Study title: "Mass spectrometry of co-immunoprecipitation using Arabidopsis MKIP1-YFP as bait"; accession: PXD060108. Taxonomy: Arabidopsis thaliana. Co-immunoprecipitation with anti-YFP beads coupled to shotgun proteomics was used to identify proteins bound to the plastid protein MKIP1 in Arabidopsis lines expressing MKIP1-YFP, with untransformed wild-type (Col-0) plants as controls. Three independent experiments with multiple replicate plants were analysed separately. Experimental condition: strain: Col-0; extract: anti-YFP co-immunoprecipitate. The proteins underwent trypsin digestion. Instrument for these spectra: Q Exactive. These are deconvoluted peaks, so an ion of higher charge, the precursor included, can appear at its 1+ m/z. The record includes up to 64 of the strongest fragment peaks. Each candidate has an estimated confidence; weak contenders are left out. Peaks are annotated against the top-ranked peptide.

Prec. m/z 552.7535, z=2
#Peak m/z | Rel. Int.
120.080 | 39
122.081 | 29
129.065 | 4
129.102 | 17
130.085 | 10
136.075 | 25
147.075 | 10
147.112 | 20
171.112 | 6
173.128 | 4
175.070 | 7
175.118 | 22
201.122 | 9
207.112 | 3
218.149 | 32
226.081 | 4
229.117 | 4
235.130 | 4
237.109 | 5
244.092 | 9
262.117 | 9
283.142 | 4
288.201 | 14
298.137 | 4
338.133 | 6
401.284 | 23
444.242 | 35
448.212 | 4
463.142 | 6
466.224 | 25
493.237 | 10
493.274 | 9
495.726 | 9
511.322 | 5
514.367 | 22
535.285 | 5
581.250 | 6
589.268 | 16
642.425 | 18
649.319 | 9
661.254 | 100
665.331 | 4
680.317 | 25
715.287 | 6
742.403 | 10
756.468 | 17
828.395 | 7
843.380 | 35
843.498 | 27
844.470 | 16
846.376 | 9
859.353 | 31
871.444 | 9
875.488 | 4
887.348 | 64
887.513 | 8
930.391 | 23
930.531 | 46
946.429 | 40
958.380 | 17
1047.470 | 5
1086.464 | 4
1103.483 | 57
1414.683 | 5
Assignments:
| m/z | ion |
|---|---|
| 147.112 | y1 +K |
| 218.149 | y2 +A |
| 444.242 | y4 +PE |
| 581.250 | y5 +D(na) |
| 680.317 | y6 +V |
| 843.380 | y7 +Y |
| 495.726 | y8^2+ +F |
| 1047.470 | y9 +G |
| 262.117 | b3 +GGF |
| 661.254 | b6 +YVD(na) |
| 887.348 | b8 +PE |
| 958.380 | b9 +A |
| 129.102 | y1-18 |
| 130.085 | y1-17 |
| 201.122 | y2-17 |
| 859.353 | a8 |
| 930.391 | a9 |
| 298.137 | internal-PEA |
| 120.080 | imm F |
| 136.075 | imm Y |
Candidates:
#1 GGFYVDPEAK and a sodium ion in place of a proton (+21.982 Da), position not fixed by the fragments (90%)